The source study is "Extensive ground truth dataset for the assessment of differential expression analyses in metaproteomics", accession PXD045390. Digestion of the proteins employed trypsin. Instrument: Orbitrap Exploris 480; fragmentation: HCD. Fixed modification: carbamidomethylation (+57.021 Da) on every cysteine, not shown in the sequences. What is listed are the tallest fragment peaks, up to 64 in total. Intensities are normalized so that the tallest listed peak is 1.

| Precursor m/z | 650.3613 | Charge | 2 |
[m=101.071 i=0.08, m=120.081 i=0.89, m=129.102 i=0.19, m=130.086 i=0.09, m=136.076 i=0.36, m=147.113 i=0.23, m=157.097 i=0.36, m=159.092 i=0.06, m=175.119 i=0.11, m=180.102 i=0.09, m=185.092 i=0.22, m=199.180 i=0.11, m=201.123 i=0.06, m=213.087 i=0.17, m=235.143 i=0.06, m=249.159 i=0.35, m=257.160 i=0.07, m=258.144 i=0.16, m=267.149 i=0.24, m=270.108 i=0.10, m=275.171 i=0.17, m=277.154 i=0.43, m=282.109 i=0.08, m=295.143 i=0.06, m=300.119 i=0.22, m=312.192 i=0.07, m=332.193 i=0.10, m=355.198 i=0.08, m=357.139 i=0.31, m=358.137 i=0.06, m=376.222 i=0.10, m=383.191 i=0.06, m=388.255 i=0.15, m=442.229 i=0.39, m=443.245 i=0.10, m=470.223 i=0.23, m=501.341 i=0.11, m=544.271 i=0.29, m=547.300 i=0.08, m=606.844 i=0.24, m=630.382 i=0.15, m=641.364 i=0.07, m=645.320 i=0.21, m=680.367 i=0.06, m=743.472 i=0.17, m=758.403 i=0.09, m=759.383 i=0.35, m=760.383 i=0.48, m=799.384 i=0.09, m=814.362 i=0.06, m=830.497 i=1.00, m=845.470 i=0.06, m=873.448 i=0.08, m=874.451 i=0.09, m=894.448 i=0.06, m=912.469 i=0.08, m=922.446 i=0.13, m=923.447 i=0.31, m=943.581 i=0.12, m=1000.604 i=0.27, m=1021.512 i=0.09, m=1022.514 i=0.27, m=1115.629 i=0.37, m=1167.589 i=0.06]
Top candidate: SPDGISIEILQK (99%)
PTMs: none; Molecular formula: C57H98N14O20; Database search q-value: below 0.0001; Precursor neutral mass: 1298.708 Da; Residues the ladder does not order: none
Peak assignments:
imm Q: 101.071
y1-H2O: 129.102
y1-NH3: 130.086
y1: 147.113
a2: 157.097
b2: 185.092
IS internal: 201.123
PD internal: 213.087
y2-H2O: 257.160
y2-NH3: 258.144
PDG internal: 270.108
y2: 275.171
b3-H2O: 282.109
b3: 300.119
b4: 357.139
PDGI internal: 383.191
y3: 388.255
a5: 442.229
b5: 470.223
y4: 501.341
y11^2: 606.844
y5: 630.382
y6: 743.472
b8: 799.384
y7: 830.497
b9-H2O: 894.448
b9: 912.469
y8: 943.581
y9: 1000.604
y10: 1115.629
Likely also present: FFNQDKGFGFITPDGGAK (3+, m/z 649.31): b2 295.143, y4 332.193, y6 544.271, y7 645.320, y8 758.403